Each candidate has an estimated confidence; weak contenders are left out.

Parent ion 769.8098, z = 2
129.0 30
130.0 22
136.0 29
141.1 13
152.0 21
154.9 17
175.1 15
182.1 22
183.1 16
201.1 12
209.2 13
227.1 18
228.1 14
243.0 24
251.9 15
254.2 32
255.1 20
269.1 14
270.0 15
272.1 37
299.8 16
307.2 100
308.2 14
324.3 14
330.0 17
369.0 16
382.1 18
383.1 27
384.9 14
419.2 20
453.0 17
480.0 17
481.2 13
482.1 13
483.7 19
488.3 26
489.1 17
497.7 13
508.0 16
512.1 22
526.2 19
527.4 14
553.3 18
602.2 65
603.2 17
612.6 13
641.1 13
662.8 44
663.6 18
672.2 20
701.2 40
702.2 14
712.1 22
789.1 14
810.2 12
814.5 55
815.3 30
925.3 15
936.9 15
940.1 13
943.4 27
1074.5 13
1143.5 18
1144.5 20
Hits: {"QAS[Phospho]MELVNS[Phospho]FPR": "99%"}
Mods: phosphorylation on S3 and phosphorylation on S9 | Formula: C59H97N17O25P2S | Theoretical neutral mass: 1537.6037 Da | Precursor error: +0.8 ppm | Intensity explained: 32% | Cleavages seen: 3 of 11 | Protein's organism: Mus musculus | Order not fixed by the main ion series: Q1-S9
Explained peaks: 175.1 = y1, 182.1 = b2-18, 254.2 = y2-18, 269.1 = b3-98, 272.1 = y2, 419.2 = y3, 480.0 = b4-18, 488.3 = y4-98, 602.2 = y5-98, 603.2 = y5-98+i, 701.2 = y6-98, 702.2 = y6-98+i, 814.5 = y7-98, 815.3 = y7-98+i, 943.4 = y8-98, 1074.5 = y9-98

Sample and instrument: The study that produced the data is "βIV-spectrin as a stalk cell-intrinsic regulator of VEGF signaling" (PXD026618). Taxonomy: Mus musculus. Sample details: material: endothelial cells; extract: phosphopeptide enrichment, TiO2. The instrument used was Orbitrap Fusion Lumos. Fragment tolerance: 0.5 m/z.